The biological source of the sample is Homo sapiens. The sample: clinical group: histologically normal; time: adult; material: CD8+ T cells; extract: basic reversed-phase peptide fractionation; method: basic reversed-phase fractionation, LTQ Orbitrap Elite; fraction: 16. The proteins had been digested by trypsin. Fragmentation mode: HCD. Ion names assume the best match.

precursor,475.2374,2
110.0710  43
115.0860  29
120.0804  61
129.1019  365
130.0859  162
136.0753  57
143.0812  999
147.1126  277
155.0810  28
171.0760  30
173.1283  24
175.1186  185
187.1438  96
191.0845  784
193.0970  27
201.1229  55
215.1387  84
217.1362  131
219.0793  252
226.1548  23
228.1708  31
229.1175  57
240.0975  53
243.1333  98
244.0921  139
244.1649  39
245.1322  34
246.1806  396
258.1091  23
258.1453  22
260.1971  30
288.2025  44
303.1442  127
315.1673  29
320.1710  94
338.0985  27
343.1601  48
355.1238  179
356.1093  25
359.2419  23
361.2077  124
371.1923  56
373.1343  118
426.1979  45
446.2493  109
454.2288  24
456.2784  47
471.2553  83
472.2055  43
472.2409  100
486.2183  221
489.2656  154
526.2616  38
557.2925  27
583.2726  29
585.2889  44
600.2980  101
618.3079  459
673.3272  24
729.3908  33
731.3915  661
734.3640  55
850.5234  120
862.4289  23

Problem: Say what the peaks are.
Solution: 147.1126 y1 +K, 246.1806 y2 +V, 361.2077 y3 +D, 489.2656 y4 +Q, 618.3079 y5 +E, 731.3915 y6 +I, 862.4289 y7 +M, 219.0793 b2 +SM, 129.1019 y1-H2O, 130.0859 y1-NH3, 228.1708 y2-H2O, 471.2553 y4-H2O, 472.2409 y4-NH3, 600.2980 y5-H2O, 191.0845 a2, 215.1387 int. IE-CO, 217.1362 int. MI-CO, 240.0975 int. EQ-H2O, 243.1333 int. IE, 244.0921 int. QD, 245.1322 int. MI, 258.1091 int. EQ, 343.1601 int. QDV, 355.1238 int. EQD-H2O, 371.1923 int. IEQ, 373.1343 int. EQD, 472.2055 int. EQDV, 486.2183 int. IEQD

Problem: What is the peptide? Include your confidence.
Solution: SMIEQDVK
How sure: 0.99